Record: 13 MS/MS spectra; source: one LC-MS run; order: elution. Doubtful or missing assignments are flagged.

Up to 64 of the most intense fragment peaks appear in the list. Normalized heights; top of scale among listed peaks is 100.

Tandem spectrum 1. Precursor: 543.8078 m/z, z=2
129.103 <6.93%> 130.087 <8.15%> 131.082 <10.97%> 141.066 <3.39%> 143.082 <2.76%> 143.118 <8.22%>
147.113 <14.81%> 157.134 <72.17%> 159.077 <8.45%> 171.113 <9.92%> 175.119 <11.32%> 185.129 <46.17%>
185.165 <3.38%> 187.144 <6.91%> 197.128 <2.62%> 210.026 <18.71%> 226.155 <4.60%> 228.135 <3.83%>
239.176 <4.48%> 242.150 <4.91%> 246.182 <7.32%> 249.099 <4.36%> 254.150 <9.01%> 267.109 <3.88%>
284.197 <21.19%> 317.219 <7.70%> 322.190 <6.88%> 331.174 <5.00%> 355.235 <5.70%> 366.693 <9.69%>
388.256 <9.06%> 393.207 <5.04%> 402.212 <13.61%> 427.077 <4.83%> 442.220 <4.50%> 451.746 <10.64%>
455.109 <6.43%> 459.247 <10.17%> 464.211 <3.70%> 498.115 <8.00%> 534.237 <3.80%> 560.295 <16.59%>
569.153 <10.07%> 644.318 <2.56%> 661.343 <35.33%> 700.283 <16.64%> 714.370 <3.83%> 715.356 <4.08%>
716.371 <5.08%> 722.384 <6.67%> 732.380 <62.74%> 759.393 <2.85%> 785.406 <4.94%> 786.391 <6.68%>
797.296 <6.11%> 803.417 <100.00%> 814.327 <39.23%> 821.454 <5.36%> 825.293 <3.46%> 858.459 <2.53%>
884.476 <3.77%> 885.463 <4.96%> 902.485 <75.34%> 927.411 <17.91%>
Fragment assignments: y1 175.12 | y2 322.19 | y3 459.25 | y4 560.30 | y5 661.34 | y5++ 331.17 | y6 732.38 | y6++ 366.69 | y7 803.42 | y7++ 402.21 | y8 902.49 | y8++ 451.75 | b2 185.13 | b3 284.20 | b4 355.24 | y3-NH3 442.22 | y5-NH3 644.32 | y6-H2O 714.37 | y6-NH3 715.36 | y7-H2O 785.41 | y7-NH3 786.39 | y7-H2O++ 393.21 | y8-H2O 884.48 | y8-NH3 885.46 | a2 157.13 | int. AA 143.08 | int. VA-CO 143.12 | int. VA 171.11 | int. VAA 242.15
Sequence: AIVAATTHFR [99%]
Calculated monoisotopic mass: 1085.5982 Da
Precursor mass error: +2.6 ppm
Bond coverage: 8 of 9

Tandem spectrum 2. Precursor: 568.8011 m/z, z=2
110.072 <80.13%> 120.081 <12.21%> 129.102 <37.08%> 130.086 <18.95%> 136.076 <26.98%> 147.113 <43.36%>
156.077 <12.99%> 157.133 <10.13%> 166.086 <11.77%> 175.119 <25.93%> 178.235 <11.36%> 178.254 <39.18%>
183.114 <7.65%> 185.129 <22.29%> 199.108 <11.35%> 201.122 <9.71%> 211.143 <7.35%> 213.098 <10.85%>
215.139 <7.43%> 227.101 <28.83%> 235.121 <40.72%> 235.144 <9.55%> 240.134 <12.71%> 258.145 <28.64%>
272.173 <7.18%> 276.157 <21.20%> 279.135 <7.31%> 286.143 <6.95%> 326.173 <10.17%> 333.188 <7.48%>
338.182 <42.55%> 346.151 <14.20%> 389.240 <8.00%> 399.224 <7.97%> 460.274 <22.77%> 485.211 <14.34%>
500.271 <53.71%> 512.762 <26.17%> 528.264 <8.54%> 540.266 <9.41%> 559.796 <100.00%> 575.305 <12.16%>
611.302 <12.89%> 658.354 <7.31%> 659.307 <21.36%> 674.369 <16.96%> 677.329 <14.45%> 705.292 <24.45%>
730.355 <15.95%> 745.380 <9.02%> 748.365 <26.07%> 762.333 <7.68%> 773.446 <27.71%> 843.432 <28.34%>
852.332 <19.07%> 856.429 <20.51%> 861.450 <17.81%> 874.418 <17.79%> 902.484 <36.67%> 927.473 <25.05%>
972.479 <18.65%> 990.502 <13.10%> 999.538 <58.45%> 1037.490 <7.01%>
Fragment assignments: y1 147.11 | y2 276.16 | y3 389.24 | y4 460.27 | y5 575.31 | y6 674.37 | y7 773.45 | y8 902.48 | y9 999.54 | y9++ 500.27 | b2 235.12 | b6 677.33 | b7 748.37 | b8 861.45 | b9 990.50 | y1-H2O 129.10 | y1-NH3 130.09 | y2-H2O 258.15 | b3-H2O 346.15 | b6-H2O 659.31 | b7-H2O 730.36 | b8-H2O 843.43 | b9-H2O 972.48 | precursor-H2O++ 559.80 | int. AL-CO 157.13 | int. AL 185.13 | int. PE-CO 199.11 | int. PE 227.10 | int. VDA 286.14 | int. PEV 326.17 | int. VDAL 399.22 | int. PEVVD 540.27 | int. PEVVDA 611.30 | imm H 110.07
Sequence: HPEVVDALEK [99%]
Calculated monoisotopic mass: 1135.5873 Da
Precursor mass error: +0.3 ppm
Bond coverage: 9 of 9

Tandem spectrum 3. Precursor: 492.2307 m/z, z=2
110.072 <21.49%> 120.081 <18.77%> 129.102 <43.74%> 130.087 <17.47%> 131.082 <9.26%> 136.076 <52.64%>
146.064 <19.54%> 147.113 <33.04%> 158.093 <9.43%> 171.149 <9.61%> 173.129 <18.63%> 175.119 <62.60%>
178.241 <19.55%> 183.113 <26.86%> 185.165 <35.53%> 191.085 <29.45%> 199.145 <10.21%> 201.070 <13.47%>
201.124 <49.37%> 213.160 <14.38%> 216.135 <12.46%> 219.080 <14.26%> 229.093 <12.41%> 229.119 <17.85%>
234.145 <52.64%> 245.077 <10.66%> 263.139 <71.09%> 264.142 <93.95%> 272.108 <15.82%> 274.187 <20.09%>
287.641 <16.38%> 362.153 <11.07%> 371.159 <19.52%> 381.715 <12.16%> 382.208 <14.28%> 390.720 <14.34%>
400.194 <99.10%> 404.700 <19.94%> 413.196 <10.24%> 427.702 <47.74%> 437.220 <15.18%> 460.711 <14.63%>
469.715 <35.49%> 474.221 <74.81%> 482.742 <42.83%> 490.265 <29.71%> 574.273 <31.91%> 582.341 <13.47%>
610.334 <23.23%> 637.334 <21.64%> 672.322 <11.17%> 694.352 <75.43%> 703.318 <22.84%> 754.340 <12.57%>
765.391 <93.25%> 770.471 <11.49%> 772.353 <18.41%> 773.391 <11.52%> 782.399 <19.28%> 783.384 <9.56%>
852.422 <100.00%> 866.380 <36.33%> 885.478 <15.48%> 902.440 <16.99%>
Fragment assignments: y1 175.12 | y2 274.19 | y4 490.27 | y5 637.33 | y6 694.35 | y7 765.39 | y8 852.42 | b2 219.08 | y1-NH3 158.09 | b2-H2O 201.07 | b3-H2O 272.11 | a2 191.09 | imm F 120.08
Sequence: MSAGFSEVR [90%]
Calculated monoisotopic mass: 982.4542 Da
Precursor mass error: -7.5 ppm
Bond coverage: 7 of 8
From protein: Uncharacterized protein (Moth_0356, Q2RLJ9)
Probably co-isolated: RENPLYEHFDR (3+, m/z 492.57): b3 400.19 | y4 574.27 | b5 610.33 | y5 703.32 | b6 773.39 | y6 866.38 | b7 902.44

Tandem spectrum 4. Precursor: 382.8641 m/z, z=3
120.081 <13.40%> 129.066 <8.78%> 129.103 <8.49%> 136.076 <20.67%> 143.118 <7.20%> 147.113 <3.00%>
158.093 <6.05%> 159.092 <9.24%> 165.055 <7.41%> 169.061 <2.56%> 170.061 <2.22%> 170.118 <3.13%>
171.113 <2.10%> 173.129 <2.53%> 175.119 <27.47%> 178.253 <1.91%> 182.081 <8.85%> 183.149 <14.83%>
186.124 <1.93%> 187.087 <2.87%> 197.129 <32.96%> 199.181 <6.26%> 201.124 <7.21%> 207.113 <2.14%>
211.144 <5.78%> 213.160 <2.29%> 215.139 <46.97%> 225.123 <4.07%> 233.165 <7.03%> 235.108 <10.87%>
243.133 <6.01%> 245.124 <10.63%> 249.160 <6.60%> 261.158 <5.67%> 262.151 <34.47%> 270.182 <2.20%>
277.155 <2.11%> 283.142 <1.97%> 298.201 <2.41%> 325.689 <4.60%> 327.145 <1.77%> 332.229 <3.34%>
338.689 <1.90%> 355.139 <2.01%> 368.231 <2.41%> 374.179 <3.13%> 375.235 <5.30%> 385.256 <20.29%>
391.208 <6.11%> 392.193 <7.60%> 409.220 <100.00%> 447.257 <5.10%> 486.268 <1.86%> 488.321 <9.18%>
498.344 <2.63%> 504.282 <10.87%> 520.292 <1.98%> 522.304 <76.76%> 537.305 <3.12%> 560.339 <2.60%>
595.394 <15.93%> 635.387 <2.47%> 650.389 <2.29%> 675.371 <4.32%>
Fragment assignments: y1 147.11 | y3 332.23 | y4 447.26 | y5 560.34 | y6 675.37 | y1-H2O 129.10 | b2-H2O 169.06 | b3-H2O 355.14 | imm W 159.09
Sequence: EGWVDLDGKK [90%]
Calculated monoisotopic mass: 1145.5717 Da
Precursor mass error: -1.1 ppm
Bond coverage: 5 of 9

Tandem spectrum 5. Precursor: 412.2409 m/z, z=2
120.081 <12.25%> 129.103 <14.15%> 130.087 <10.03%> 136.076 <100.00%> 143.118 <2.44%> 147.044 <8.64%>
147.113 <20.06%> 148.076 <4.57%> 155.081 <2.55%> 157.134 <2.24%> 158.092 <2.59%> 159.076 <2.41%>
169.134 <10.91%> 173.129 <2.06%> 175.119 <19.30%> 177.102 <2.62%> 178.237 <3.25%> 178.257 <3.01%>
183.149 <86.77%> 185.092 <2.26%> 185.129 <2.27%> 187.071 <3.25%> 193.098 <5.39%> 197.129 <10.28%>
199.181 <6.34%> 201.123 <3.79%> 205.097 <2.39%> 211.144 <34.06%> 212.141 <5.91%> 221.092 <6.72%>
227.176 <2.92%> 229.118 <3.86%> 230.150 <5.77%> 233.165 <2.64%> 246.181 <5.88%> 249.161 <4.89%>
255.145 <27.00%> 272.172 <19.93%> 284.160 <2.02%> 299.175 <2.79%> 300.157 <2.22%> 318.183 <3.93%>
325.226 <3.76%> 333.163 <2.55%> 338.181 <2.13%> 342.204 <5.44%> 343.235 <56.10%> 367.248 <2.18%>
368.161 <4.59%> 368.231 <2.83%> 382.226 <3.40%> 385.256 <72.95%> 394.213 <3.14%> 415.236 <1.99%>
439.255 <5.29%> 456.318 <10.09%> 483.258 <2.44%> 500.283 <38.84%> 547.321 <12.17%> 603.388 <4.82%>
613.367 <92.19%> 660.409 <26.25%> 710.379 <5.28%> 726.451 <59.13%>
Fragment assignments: y1 147.11 | y2 246.18 | y3 343.24 | y4 456.32 | y5 603.39 | y6 660.41 | b2 221.09 | b3 368.16 | y1-H2O 129.10 | y1-NH3 130.09 | y3-H2O 325.23 | a2 193.10 | int. GFL 318.18 | int. GFLP 415.24 | imm F 120.08 | imm Y 136.08
Sequence: YGFLPVK [99%]
Calculated monoisotopic mass: 822.4640 Da
Precursor mass error: +4.0 ppm
Bond coverage: 6 of 6

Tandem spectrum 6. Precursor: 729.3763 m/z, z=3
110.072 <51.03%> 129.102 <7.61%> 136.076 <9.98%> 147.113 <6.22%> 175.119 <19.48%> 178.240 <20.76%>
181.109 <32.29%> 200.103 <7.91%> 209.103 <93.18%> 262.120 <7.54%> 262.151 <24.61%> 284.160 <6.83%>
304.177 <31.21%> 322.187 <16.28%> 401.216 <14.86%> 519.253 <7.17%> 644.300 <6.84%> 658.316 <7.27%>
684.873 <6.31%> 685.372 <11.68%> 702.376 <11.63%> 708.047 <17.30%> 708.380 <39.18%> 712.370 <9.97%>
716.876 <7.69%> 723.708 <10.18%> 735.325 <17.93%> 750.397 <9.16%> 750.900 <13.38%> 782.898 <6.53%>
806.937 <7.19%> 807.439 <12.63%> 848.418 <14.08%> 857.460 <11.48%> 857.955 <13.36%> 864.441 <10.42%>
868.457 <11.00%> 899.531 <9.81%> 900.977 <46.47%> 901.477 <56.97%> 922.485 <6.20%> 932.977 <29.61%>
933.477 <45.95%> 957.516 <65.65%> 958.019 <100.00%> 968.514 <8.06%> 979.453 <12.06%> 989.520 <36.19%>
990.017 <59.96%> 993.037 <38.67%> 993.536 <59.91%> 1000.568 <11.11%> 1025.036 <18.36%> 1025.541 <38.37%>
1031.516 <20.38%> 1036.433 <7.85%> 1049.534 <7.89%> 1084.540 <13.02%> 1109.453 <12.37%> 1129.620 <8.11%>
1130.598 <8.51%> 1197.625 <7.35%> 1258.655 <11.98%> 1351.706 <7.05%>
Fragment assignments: y1 175.12 | y2 262.15 | y12++ 716.88 | y16++ 932.98 | y17++ 989.52 | y18++ 1025.04 | b2 209.10 | b3 322.19 | y9-CH4SO 968.51 | y12-CH4SO++ 684.87 | y16-CH4SO++ 900.98 | y17-CH4SO++ 957.52 | y18-CH4SO++ 993.04 | b3-H2O 304.18 | a2 181.11 | precursor-CH4SO+++ 708.05 | precursor-NH3+++ 723.71 | imm H 110.07 | precursor-CH4SO+++ 13C 708.38 | y16-CH4SO++ 13C 901.48 | y16++ 13C 933.48 | y17-CH4SO++ 13C 958.02 | y17++ 13C 990.02 | y18-CH4SO++ 13C 993.54 | y18++ 13C 1025.54
Sequence: HAISTIMPFRPVNLM[+15.9949]AESR [80%] / HAISTIM[+15.9949]PFRPVNLMAESR [5%]
These differ only in where the modification sits.
From protein: RNA-binding protein Hfq (hfq, Q2RJF9)

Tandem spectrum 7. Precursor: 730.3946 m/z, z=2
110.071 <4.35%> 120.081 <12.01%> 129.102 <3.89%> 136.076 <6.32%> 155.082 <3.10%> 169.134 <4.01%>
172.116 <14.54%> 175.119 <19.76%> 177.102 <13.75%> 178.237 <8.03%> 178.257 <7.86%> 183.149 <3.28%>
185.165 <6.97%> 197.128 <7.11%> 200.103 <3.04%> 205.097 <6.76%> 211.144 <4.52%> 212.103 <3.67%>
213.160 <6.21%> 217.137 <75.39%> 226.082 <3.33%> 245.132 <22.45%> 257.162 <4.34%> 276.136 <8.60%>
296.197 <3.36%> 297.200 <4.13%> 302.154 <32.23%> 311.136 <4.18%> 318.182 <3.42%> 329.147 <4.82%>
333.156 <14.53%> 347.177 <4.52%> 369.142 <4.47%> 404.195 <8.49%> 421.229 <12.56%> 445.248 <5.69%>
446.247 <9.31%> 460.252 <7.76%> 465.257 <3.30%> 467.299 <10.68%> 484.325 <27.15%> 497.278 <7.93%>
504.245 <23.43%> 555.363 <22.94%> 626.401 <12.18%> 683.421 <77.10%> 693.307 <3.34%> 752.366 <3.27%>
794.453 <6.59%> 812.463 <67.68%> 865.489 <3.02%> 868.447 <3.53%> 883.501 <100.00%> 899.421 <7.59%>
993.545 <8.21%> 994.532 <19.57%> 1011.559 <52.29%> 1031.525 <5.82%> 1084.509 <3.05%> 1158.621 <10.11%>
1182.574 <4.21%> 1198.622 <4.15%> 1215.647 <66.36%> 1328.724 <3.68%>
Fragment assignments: y1 175.12 | y4 484.33 | y5 555.36 | y6 626.40 | y7 683.42 | y8 812.46 | y9 883.50 | y10 1011.56 | y11 1158.62 | y12 1215.65 | y13 1328.72 | b2 245.13 | b3 302.15 | y2-NH3 257.16 | y4-NH3 467.30 | y8-H2O 794.45 | y9-H2O 865.49 | y10-H2O 993.55 | y10-NH3 994.53 | y10-H2O++ 497.28 | y12-NH3 1198.62 | a2 217.14 | int. GF-CO 177.10 | int. PI-CO 183.15 | int. IV-CO 185.17 | int. QA 200.10 | int. GF 205.10 | int. PI 211.14 | int. IV 213.16 | int. FQ 276.14 | int. QAE-H2O 311.14 | int. IGF 318.18 | int. QAE 329.15 | int. GFQ 333.16 | int. GFQA 404.20 | imm F 120.08
Sequence: MIGFQAEGAAPIVR [90%]
Calculated monoisotopic mass: 1458.7653 Da
Precursor mass error: +6.4 ppm
Bond coverage: 11 of 13

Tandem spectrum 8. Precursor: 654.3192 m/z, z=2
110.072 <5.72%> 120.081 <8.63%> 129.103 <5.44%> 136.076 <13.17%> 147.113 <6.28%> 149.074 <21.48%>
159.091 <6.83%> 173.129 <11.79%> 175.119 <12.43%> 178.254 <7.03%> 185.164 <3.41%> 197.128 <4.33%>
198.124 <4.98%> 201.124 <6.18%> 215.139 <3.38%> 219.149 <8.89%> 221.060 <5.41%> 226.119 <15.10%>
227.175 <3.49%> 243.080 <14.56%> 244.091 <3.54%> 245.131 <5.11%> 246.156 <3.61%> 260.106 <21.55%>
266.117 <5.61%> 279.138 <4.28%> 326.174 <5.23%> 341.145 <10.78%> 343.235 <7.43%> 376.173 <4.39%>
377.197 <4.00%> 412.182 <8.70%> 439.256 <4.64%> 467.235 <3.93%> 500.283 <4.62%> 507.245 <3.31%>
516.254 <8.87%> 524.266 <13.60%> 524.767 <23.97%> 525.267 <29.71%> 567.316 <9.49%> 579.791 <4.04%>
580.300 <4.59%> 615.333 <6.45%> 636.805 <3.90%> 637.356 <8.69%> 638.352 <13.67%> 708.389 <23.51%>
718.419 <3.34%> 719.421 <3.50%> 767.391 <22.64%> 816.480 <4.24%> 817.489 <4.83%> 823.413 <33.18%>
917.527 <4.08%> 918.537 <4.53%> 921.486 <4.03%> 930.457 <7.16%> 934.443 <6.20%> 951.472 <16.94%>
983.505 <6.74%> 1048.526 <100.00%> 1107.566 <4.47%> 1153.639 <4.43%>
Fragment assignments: y1 175.12 | y2 246.16 | y3 377.20 | y4 524.27 | y5 637.36 | y6 708.39 | y7 823.41 | y8 951.47 | y9 1048.53 | y9++ 524.77 | b2 260.11 | y8-NH3 934.44 | y8-H2O++ 467.24 | y9-NH3++ 516.25 | y10-H2O++ 579.79 | b2-NH3 243.08 | int. QP-CO 198.12 | int. QP 226.12 | int. QD 244.09 | int. PQD 341.15 | int. PQDA 412.18 | int. PQDAI 525.27 | imm F 120.08
Sequence: MQPQDAIFMAR [99%]
Calculated monoisotopic mass: 1306.6162 Da
Precursor mass error: +5.8 ppm
Bond coverage: 9 of 10
From protein: Riboflavin biosynthesis protein RibD (Moth_0915, Q2RK07)

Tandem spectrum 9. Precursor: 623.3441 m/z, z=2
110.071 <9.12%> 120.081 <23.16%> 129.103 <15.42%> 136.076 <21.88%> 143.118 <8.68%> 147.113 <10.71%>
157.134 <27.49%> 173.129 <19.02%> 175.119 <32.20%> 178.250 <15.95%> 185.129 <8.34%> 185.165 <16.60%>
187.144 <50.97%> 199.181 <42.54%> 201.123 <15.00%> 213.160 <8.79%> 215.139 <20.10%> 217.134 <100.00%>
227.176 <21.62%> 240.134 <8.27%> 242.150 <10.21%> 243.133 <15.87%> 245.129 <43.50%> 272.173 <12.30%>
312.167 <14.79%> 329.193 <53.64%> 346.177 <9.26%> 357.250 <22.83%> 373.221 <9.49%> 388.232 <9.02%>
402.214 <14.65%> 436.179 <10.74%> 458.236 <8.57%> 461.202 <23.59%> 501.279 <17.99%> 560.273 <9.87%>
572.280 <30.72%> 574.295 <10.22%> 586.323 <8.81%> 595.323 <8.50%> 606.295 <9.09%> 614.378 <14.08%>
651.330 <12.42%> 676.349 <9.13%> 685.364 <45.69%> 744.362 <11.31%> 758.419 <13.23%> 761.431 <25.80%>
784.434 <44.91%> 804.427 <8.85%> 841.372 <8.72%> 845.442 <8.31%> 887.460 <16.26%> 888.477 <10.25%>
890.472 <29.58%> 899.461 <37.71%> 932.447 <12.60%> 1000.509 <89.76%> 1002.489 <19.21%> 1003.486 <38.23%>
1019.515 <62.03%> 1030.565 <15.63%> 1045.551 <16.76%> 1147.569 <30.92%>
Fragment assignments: y1 175.12 | y2 272.17 | y3 373.22 | y4 501.28 | y6 761.43 | y7 890.47 | y8 1019.52 | b2 227.18 | y8-NH3 1002.49 | a2 199.18 | imm F 120.08
Sequence: LLEEFIQTPR [99%]
Calculated monoisotopic mass: 1244.6765 Da
Precursor mass error: -2.3 ppm
Bond coverage: 7 of 9

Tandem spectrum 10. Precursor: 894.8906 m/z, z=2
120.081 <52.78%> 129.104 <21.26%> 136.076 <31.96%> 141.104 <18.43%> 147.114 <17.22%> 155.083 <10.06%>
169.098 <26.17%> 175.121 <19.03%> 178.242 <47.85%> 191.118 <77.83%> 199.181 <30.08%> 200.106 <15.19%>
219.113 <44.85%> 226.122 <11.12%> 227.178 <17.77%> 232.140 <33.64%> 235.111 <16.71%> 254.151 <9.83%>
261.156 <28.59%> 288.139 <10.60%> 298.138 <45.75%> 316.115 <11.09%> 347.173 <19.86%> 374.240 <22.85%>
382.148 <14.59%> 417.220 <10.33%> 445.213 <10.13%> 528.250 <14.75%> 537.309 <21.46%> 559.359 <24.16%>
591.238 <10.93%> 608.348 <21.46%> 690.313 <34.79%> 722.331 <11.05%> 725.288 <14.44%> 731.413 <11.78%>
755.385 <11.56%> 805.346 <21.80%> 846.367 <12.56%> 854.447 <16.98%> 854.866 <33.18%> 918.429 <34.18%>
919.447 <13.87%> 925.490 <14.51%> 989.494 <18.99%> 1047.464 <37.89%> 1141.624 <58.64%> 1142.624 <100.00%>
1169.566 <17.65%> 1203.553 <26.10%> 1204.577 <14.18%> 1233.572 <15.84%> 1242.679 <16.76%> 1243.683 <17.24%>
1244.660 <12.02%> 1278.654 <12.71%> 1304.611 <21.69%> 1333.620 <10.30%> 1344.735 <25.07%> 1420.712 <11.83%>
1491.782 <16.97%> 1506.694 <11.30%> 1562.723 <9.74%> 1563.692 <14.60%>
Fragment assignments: y1 147.11 | y2 261.16 | y3 374.24 | y4 537.31 | y5 608.35 | y6 755.39 | y7 918.43 | y8 989.49 | y10 1233.57 | b2 219.11 | y1-H2O 129.10 | y7-CH4SO 854.45 | y8-CH4SO 925.49 | y10-CH4SO 1169.57 | y11-NH3++ 690.31 | y13-CH4SO 1506.69 | b3-H2O 288.14 | a2 191.12 | int. DEA 316.12 | int. AYM[+15.9949] 382.15 | imm F 120.08 | imm Y 136.08
Sequence: AFSSYDEAYM[+15.9949]AYLNK [99%]
Calculated monoisotopic mass: 1787.7713 Da
Precursor mass error: -2.6 ppm
Bond coverage: 10 of 14

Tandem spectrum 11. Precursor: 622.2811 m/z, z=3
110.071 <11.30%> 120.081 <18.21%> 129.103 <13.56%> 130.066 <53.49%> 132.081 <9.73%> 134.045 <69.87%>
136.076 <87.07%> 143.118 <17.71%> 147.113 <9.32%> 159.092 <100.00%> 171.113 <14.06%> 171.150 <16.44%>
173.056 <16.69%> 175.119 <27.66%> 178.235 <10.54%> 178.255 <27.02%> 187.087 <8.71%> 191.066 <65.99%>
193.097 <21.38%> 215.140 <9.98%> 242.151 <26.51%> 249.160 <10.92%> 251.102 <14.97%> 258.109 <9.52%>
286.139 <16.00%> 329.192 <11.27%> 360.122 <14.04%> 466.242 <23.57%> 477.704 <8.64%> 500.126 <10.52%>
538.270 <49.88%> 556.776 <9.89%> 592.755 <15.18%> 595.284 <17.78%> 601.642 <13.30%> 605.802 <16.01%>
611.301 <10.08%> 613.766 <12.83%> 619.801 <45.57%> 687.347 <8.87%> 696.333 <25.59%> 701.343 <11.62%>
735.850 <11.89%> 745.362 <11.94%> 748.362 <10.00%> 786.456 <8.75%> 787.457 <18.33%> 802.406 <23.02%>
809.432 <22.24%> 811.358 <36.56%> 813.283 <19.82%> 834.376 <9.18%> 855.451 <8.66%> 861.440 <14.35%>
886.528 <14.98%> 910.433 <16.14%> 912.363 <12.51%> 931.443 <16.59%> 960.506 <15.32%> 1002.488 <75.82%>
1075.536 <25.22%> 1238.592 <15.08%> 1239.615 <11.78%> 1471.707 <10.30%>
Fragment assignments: y1 134.05 | y2 191.07 | b6 611.30 | b7 748.36 | b8 861.44 | b9 960.51 | b10 1075.54 | b10++ 538.27 | b11 1238.59 | b11++ 619.80 | b12++ 701.34 | y2-H2O 173.06 | b13-H2O++ 735.85 | a2 193.10 | int. YS 251.10 | imm H 110.07 | imm Y 136.08 | imm W 159.09
Sequence: GYGPVHHLVDYYSWGD [99%]
Calculated monoisotopic mass: 1863.8216 Da
Precursor mass error: -0.1 ppm
Bond coverage: 9 of 15

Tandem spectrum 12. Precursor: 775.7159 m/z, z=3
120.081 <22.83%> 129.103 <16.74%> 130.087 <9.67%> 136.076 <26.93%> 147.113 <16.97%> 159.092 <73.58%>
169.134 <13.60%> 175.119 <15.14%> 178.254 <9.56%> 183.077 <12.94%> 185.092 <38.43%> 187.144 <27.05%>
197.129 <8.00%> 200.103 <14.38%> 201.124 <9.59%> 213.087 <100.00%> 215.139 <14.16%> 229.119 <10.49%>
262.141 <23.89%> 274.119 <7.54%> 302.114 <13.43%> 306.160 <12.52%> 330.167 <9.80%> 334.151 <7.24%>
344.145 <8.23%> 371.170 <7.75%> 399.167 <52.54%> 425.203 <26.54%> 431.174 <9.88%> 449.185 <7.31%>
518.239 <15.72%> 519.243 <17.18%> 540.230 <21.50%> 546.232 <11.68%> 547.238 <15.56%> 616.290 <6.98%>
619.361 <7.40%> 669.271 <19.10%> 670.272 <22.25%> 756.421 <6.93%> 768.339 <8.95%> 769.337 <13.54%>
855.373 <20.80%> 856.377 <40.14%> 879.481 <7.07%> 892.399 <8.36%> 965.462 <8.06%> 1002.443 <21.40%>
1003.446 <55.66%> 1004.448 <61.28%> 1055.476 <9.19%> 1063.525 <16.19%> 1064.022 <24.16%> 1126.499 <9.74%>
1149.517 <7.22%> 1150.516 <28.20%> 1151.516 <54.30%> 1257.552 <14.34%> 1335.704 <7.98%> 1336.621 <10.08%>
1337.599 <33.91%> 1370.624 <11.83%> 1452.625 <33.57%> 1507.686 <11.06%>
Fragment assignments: y1 175.12 | y4 616.29 | y6 892.40 | y7 1055.48 | y8 1126.50 | y9 1257.55 | y10 1370.62 | y11 1507.69 | y15++ 965.46 | y17++ 1063.53 | b2 200.10 | b2-NH3 183.08 | imm F 120.08 | imm Y 136.08 | y17++ 13C 1064.02
Sequence: AQPVTLAHHLMAYFEMFYR [90%]
Calculated monoisotopic mass: 2324.1235 Da
Precursor mass error: +1.0 ppm
Bond coverage: 10 of 18

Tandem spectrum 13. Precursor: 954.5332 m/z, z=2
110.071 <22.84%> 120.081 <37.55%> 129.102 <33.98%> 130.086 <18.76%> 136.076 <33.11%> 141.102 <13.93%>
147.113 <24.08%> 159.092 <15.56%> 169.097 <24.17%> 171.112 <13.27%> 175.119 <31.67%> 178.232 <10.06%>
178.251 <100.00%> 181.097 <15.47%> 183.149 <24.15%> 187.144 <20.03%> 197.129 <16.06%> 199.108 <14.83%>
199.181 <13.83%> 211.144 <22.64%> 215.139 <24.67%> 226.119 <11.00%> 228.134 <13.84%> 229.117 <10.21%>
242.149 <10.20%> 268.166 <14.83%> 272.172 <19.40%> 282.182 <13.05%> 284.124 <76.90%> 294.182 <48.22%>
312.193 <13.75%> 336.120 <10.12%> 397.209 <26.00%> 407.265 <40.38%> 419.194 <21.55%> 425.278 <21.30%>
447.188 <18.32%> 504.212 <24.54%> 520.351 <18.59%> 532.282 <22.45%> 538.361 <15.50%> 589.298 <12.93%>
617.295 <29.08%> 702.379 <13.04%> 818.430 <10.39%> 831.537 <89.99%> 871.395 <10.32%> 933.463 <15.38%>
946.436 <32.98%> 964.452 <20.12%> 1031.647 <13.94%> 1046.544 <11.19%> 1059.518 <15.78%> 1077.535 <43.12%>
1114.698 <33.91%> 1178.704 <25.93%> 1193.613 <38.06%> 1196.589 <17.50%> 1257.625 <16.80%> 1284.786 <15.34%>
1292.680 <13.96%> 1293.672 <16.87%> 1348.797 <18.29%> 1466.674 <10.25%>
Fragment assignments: y1 147.11 | y2 294.18 | y3 407.27 | y4 520.35 | y7 831.54 | y9 1031.65 | y12 1348.80 | b2 211.14 | b3 282.18 | b4 397.21 | b6 617.30 | b9 964.45 | b10 1077.54 | y1-H2O 129.10 | y1-NH3 130.09 | y10-CH4SO 1114.70 | b9-H2O 946.44 | b10-H2O 1059.52 | b12-H2O 1257.63 | a2 183.15 | a6 589.30 | int. PA-CO 141.10 | int. PA 169.10 | int. GI 171.11 | int. PT-H2O 181.10 | int. TL-CO 187.14 | int. TL-H2O 197.13 | int. PT 199.11 | int. TL 215.14 | int. PAD 284.12 | int. IPT 312.19 | int. DYG 336.12 | int. IPTL 425.28 | int. PADY 447.19 | int. PADYG 504.21 | int. PTLIL 538.36 | imm F 120.08 | imm Y 136.08
Sequence: IPADYGIM[+15.9949]SIPTLILFK [99%]
Calculated monoisotopic mass: 1907.0478 Da
Precursor mass error: +2.1 ppm
Bond coverage: 12 of 16

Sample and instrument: This one is from Moorella thermoacetica ATCC 39073. Sample conditions: strain: ATCC 39073. The protease here was trypsin. Setup: Orbitrap Fusion Lumos, HCD.